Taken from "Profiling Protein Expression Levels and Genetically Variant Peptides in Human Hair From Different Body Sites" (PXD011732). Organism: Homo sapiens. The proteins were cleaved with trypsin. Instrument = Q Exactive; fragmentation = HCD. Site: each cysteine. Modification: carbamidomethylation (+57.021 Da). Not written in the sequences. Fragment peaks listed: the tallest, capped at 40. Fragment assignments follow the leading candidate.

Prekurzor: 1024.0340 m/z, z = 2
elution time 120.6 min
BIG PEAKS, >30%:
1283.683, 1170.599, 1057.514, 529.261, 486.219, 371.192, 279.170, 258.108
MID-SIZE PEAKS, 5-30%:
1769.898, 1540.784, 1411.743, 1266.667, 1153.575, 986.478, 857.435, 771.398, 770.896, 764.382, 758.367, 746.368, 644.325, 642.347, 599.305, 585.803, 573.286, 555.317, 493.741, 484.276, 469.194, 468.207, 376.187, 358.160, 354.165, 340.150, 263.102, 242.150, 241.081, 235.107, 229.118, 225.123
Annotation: y2 = 279.170, y6 = 764.382, b5 = 573.286, b6 = 644.325, b7 = 758.367, b8 = 857.435, b9 = 986.478, b9++ = 493.741, b10 = 1057.514, b10++ = 529.261, b11 = 1170.599, b11++ = 585.803, b12 = 1283.683, b12++ = 642.347, b13 = 1411.743, b14 = 1540.784, b14++ = 770.896, y3-H2O = 376.187, y6-H2O = 746.368, b11-NH3 = 1153.575, b12-NH3 = 1266.667, int. DL = 229.118, int. DF-CO = 235.107, int. IQ = 242.150, int. QE = 258.108, int. DF = 263.102, int. DLE-H2O = 340.150, int. DLE = 358.160, int. IQE = 371.192, int. LIQE = 484.276, int. QEID = 486.219, b14++ M+1 = 771.398
Assignment: KSDLEANVEALIQEIDFL, 99%
Mods: none
Share of listed intensity explained: 90%
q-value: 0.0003
Specificity: one end was not made by the enzyme